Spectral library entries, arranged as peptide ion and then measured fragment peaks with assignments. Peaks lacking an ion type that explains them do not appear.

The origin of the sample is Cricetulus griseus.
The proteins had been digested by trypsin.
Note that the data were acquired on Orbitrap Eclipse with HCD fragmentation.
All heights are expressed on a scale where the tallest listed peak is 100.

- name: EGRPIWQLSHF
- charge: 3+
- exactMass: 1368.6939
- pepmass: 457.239
# peak_mz  intensity [%]  ion
120.081  27  imm. F
159.077  6  a2+
159.092  100  imm. W
173.129  11  int LS-CO
197.104  6  int SH-CO
201.124  9  int LS
225.099  22  int SH
285.135  7  y2-H2O+
303.146  37  y2+
320.173  6  int LSH-H2O
325.163  28  b3-H2O+
338.183  8  int LSH
343.173  10  b3+
361.194  10  b6-H2O++
390.178  31  y3+
422.216  9  b4-H2O+
503.262  26  y4+
525.315  17  a5+
535.300  81  b5-H2O+
553.311  28  b5+
613.310  12  y5-H2O+
614.295  38  y5-NH3+
631.320  12  y5+
711.394  5  a6+
721.379  14  b6-H2O+
739.391  9  b6+
Reliability: near certain

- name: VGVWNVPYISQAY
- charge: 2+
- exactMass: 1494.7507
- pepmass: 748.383
# peak_mz  intensity [%]  ion
129.102  21  a2+
136.076  49  imm. Y
159.092  27  imm. W
182.081  63  y1+
253.118  61  y2+
287.135  41  int SQA
374.208  39  int PYI
539.263  45  b5-NH3+
556.289  61  b5+
589.299  34  int PYISQ
638.331  61  b6-NH3+
655.357  100  b6+
660.335  36  int PYISQA
841.414  53  y7+
915.474  59  b8+
1028.555  25  b9+
Reliability: near certain

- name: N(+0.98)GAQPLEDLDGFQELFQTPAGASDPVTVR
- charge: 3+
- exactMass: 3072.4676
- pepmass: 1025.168
# peak_mz  intensity [%]  ion
173.056  2  b2+
175.119  14  y1+
200.103  3  int AQ
226.082  2  b3-H2O+
226.119  3  int QP
230.113  3  int QT
244.093  6  b3+
258.109  5  int QE
276.134  8  int FQ
355.125  3  b4-NH3+
372.152  21  b4+
375.236  4  y3+
377.182  5  int FQT
389.218  2  int LFQ
455.214  3  int PLED
499.215  4  int PAGASD
535.286  26  y11++
571.357  45  y5+
582.289  5  b6+
585.810  8  y12++
640.833  2  y13-H2O++
683.325  8  int PLEDLD
686.385  3  y6+
711.332  9  b7+
773.416  10  y7+
826.356  3  b8+
844.452  5  y8+
901.475  17  y9+
939.442  6  b9+
972.514  8  y10+
1054.470  6  b10+
1069.564  100  y11+
1111.493  6  b11+
1170.613  21  y12+
1240.554  4  b12-H2O+
1258.568  10  b12+
1280.660  3  y13-H2O+
1281.651  5  y13-NH3+
1298.669  10  y13+
1342.664  3  y25-H2O++
1343.166  6  y25-NH3++
1368.620  2  b13-H2O+
1386.620  3  b13+
1445.740  6  y14+
1446.743  6  y14+ M+1
1515.662  9  b14+
1628.746  3  b15+
1629.746  4  b15+ M+1
Reliability: near certain